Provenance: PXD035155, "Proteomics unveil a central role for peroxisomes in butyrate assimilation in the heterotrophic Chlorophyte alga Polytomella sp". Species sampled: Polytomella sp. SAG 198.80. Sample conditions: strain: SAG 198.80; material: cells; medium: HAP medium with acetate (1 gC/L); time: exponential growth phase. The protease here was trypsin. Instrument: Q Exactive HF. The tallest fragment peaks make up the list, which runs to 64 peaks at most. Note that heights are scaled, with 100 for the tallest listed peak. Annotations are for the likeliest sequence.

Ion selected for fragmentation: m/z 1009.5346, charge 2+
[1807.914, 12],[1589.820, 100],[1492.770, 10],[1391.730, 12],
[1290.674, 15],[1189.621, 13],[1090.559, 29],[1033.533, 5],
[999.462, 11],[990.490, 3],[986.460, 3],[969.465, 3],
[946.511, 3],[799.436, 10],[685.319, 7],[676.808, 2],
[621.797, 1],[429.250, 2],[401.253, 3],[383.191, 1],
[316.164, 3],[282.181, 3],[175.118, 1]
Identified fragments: 175.12: y1, 799.44: y7, 946.51: y8, 1033.53: y9, 1090.56: y10, 1189.62: y11, 1290.67: y12, 1391.73: y13, 1492.77: y14, 1589.82: y15, 1807.91: y17, 282.18: b3, 429.25: b4, 401.25: a4, 316.16: internal PAF
Peptide candidates:
1. LPAFPTTTVGSFPQTAQVR: 99%
PTMs: none
Molecular formula: C92H144N24O27
Calculated mass: 2017.0633 Da
Error: -4.3 ppm
Backbone bonds with an ion: 12 of 18
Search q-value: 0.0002
Measured neutral mass: 2017.055 Da